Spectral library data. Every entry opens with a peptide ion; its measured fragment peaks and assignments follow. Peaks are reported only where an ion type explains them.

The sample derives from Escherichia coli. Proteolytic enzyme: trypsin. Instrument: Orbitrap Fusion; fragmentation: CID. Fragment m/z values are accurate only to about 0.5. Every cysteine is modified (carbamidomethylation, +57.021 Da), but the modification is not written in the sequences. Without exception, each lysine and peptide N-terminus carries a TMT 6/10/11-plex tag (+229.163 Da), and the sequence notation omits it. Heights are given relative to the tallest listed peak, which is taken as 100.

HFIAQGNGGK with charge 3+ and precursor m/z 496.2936
349.82:25 [b4(2+)];
358.27:12 [y1-H2O];
376.20:24 [y1];
395.25:7 [y6(2+)];
413.87:100 [b5(2+)];
430.65:8 [y7(2+)];
433.25:29 [y2];
434.12:3 [y2 13C];
442.25:56 [b6(2+)];
514.22:13 [b2];
527.96:45 [b8(2+)];
556.46:14 [b9(2+)];
604.32:17 [y4];
627.36:36 [b3];
628.26:10 [b3 13C];
644.30:21 [y5-NH3];
661.30:28 [y5];
662.34:8 [y5 13C];
698.40:37 [b4];
699.33:9 [b4 13C];
826.41:11 [b5];
827.45:4 [b5 13C];
883.42:8 [b6]
ID confidence: 0.99

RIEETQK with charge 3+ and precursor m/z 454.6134
314.73:46 [b3(2+)];
376.22:77 [y1];
377.31:9 [y1 13C];
379.31:60 [b4(2+)];
429.82:18 [b5(2+)];
448.70:100 [precursor-H2O(3+)];
482.33:20 [b2-NH3];
487.28:27 [y2-NH3];
504.28:53 [y2];
605.25:52 [y3];
606.19:15 [y3 13C];
611.35:25 [b3-NH3];
612.49:6 [b3-NH3 13C];
734.37:23 [y4];
735.35:6 [y4 13C]
ID confidence: 0.98

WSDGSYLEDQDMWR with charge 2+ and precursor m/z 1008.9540
416.33:13 [b1];
492.23:27 [y3];
618.24:75 [b3];
717.31:10 [y5-H2O];
735.24:40 [y5];
850.23:23 [y6];
925.39:15 [b6];
999.86:12 [precursor-H2O(2+)];
1038.40:15 [b7];
1167.41:19 [b8];
1255.42:11 [y9];
1282.56:93 [b9];
1283.44:13 [b9 13C];
1399.67:100 [y11];
1400.59:11 [y11 13C];
1410.55:11 [b10];
1514.82:9 [y12];
1525.67:39 [b11];
1601.64:16 [y13]
ID confidence: 0.99

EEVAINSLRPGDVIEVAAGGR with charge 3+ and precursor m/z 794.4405
530.19:15 [y6];
621.26:16 [b9(2+)];
658.29:17 [b4];
670.35:33 [b10(2+)];
755.84:100 [b12(2+)];
771.38:20 [b5];
788.51:12 [precursor-H2O(3+)];
871.45:73 [y9];
898.40:15 [y18(2+)];
926.85:69 [b15(2+)];
947.71:24 [y19(2+)];
976.41:38 [b16(2+)];
1012.04:28 [y20(2+) or b17(2+)];
1043.61:40 [y11];
1140.56:30 [y12];
1141.57:25 [y12 13C]
ID confidence: 0.99